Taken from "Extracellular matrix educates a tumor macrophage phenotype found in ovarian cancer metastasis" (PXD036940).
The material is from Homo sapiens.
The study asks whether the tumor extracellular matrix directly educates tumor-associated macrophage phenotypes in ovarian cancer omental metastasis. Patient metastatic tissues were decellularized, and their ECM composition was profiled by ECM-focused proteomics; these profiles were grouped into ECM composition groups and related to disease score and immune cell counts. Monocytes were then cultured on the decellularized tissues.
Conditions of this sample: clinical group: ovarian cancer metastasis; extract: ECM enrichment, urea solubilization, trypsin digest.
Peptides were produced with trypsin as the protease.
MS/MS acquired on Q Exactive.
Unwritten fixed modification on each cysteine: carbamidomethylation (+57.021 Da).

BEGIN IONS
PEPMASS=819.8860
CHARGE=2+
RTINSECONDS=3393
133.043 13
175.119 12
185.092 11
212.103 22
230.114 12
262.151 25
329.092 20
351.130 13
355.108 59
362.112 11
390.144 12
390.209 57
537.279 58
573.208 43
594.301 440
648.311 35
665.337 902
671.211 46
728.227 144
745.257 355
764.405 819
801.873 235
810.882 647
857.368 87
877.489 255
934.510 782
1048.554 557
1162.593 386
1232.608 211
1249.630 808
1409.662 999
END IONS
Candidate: QTCSNNGLVAGFQSR
Confidence: 0.99
Runners-up: none close
Elemental formula: C66H107N23O24S; Monoisotopic mass: 1637.7580 Da; Explained intensity: 92%; Bond coverage: 13 of 14; Source protein: Dermatopontin (DPT, Q07507); Location: 104-118; Residues whose order the peaks leave open: Q1-T2
Marked peaks: 175.119 -> y1; 262.151 -> y2; 390.209 -> y3; 537.279 -> y4; 594.301 -> y5; 665.337 -> y6; 764.405 -> y7; 877.489 -> y8; 934.510 -> y9; 1048.554 -> y10; 1162.593 -> y11; 1249.630 -> y12; 1409.662 -> y13; 230.114 -> b2; 390.144 -> b3; 648.311 -> y6-NH3; 1232.608 -> y12-NH3; 212.103 -> b2-H2O; 573.208 -> b5-H2O; 745.257 -> b7-NH3; 810.882 -> parent-H2O++; 362.112 -> internal CSN; 133.043 -> imm. C(cam)